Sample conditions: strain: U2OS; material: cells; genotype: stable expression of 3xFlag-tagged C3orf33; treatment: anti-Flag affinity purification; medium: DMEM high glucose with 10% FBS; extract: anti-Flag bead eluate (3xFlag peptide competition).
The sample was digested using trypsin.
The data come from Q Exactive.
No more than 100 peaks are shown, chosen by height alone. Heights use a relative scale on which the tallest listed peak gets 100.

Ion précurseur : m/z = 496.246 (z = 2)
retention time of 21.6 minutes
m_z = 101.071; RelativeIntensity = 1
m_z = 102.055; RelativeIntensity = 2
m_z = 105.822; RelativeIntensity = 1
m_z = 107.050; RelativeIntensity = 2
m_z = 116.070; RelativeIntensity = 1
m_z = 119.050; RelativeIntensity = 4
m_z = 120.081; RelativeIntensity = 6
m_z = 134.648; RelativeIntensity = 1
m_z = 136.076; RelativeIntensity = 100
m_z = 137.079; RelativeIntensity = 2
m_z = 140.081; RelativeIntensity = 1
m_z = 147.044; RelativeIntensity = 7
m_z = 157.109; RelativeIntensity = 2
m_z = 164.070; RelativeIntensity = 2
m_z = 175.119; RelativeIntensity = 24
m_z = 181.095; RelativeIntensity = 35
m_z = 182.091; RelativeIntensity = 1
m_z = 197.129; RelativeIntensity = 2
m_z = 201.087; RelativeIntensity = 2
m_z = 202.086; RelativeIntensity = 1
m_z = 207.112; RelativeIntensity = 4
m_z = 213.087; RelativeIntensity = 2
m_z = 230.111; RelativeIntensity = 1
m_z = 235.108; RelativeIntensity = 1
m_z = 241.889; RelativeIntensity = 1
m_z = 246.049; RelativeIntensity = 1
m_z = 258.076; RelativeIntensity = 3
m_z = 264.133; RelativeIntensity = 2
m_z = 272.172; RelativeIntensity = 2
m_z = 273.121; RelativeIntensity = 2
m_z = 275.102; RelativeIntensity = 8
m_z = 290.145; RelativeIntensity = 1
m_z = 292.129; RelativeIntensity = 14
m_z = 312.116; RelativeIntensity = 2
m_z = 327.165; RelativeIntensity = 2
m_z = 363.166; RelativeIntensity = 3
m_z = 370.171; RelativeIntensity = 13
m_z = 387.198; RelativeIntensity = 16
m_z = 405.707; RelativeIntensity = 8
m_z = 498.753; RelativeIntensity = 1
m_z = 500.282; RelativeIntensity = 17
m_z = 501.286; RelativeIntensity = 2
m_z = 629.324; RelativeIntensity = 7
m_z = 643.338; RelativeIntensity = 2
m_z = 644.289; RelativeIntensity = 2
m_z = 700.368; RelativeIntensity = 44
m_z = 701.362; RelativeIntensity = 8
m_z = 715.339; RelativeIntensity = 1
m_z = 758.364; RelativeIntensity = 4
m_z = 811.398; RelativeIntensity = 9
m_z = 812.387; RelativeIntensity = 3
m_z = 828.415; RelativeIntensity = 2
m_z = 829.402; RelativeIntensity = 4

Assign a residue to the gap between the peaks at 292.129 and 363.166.
The two peaks differ by 71.037; this matches alanine (A), residue mass 71.037.

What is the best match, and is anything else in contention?
YQAEIPDR
Confidence: 99%

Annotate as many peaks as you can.
y1 (175.119); y2 (290.145); y3 (387.198); y4 (500.282); y5 (629.324); y6 (700.368); y7 (828.415); b2 (292.129); b3 (363.166); y1-H2O (157.109); y2-NH3 (273.121); y3-NH3 (370.171); y7-NH3 (811.398); y7-H2O(2+) (405.707); b2-NH3 (275.102); a2 (264.133); internal AE (201.087); internal PD (213.087); immonium Q (101.071); immonium E (102.055); immonium Y (136.076); immonium Y isotope (137.079); y4 isotope (501.286)

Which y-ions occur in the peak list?
y1, y2, y3, y4, y5, y6 and y7.

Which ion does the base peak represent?
m/z 136.076 corresponds to immonium Y, i.e. the immonium ion of tyrosine.

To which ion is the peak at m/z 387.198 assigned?
The annotation at m/z 387.198 is y3, which stands for the last 3 residues (PDR), charge 1+.